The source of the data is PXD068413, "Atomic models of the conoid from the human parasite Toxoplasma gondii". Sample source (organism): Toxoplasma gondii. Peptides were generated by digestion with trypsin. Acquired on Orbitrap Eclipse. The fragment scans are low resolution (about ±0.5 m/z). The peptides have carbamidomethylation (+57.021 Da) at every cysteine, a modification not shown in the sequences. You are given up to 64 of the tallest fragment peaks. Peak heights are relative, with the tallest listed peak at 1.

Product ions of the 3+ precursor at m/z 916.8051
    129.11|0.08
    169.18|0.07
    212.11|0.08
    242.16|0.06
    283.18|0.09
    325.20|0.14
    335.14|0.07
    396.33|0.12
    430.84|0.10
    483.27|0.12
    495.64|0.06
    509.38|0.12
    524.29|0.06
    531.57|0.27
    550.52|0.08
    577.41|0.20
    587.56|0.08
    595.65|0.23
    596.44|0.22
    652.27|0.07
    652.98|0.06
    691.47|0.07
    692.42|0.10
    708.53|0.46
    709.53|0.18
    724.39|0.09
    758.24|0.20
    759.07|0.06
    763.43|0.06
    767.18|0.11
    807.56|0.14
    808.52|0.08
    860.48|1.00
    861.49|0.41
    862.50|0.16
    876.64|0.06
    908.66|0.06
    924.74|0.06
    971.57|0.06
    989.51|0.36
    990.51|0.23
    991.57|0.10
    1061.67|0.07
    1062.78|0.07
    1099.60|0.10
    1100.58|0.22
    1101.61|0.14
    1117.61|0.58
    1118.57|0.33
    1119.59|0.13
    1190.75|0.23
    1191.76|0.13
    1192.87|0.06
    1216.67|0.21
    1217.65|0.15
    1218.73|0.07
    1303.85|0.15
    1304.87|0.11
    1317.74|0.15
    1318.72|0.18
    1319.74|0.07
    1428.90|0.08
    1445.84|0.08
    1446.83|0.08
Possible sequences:
  KAPVQALPANAELQTVQEPADELCR (near certain, 99%)
Modifications: only the fixed ones
Theoretical neutral mass: 2747.3912 Da
Explained intensity: 71%
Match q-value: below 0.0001
Source protein: Uncharacterized protein (TGME49_263750, S8F205)
Location: 743-767
Taxon: Toxoplasma gondii
Precursor neutral mass: 2747.393 Da
Order not fixed by the main ion series: K1-V4, A6-L7, P8-A9, N10-A11, E22-L23, C24-R25
Assigned peaks: 335.14: y(2), 396.33: b(4), 430.84: y(7)++, 524.29: b(5), 531.57: b(11)++, 577.41: y(4), 691.47: b(7)-NH3, 692.42: y(5), 708.53: b(7), 709.53: b(7) iso1, 758.24: b(15)-H2O++, 763.43: y(6), 767.18: b(15)++, 807.56: b(16)-H2O++, 860.48: y(7), 861.49: y(7) iso1, 876.64: b(9), 971.57: y(8)-H2O, 989.51: y(8), 990.51: y(8) iso1, 1061.67: b(11), 1099.60: y(9)-H2O, 1100.58: y(9)-NH3, 1101.61: y(9)-NH3 iso1, 1117.61: y(9), 1118.57: y(9) iso1, 1190.75: b(12), 1191.76: b(12) iso1, 1216.67: y(10), 1217.65: y(10) iso1, 1303.85: b(13), 1304.87: b(13) iso1, 1317.74: y(11), 1445.84: y(12), 1446.83: y(12) iso1